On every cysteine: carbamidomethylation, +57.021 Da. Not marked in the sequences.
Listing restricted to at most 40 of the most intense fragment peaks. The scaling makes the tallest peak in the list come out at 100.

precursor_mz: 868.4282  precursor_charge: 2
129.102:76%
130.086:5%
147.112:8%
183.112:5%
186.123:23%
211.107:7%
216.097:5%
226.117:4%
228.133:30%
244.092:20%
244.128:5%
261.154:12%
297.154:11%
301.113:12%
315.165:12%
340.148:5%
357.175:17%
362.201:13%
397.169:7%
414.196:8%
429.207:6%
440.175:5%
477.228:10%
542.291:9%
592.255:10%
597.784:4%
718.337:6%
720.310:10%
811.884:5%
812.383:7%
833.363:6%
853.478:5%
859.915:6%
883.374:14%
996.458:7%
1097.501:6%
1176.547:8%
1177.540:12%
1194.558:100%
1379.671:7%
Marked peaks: {"y1-H2O": 129.10, "y1-NH3": 130.09, "y1": 147.11, "internal GK": 186.12, "b2-NH3": 211.11, "internal TN": 216.10, "b2": 228.13, "internal NE": 244.09, "y2-NH3": 244.13, "y2": 261.15, "internal EGK-H2O": 297.15, "internal NEG": 301.11, "internal EGK": 315.17, "b3-NH3": 340.15, "b3": 357.18, "y3": 362.20, "b4-NH3": 397.17, "b4": 414.20, "internal NEGK": 429.21, "y4": 477.23, "b5": 542.29, "y5": 592.26, "y10^2+": 597.78, "internal PTLYQD": 718.34, "y6": 720.31, "y14^2+": 811.88, "y14^2+ isotope": 812.38, "b8": 853.48, "prec-NH3^2+": 859.92, "y7": 883.37, "y8": 996.46, "y9": 1097.50, "y10-H2O": 1176.55, "y10-NH3": 1177.54, "y10": 1194.56, "y12": 1379.67}
Possible identities:
  INEGKPTLYQDDTNK (99%)
Mods: none
Precursor error: -0.3 ppm
Backbone bonds with an ion: 14 of 14
Order taken from the database: none

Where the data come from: The sample was obtained from Sparus aurata. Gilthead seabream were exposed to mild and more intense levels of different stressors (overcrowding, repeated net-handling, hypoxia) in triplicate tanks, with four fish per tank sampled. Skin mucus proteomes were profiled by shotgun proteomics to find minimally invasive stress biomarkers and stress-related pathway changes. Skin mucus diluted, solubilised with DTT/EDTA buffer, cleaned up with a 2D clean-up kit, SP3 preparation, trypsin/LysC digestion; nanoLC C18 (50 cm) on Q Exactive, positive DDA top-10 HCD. Sample conditions: material: skin mucus; treatment: hypoxia. Digested with trypsin. Data were collected on Q Exactive.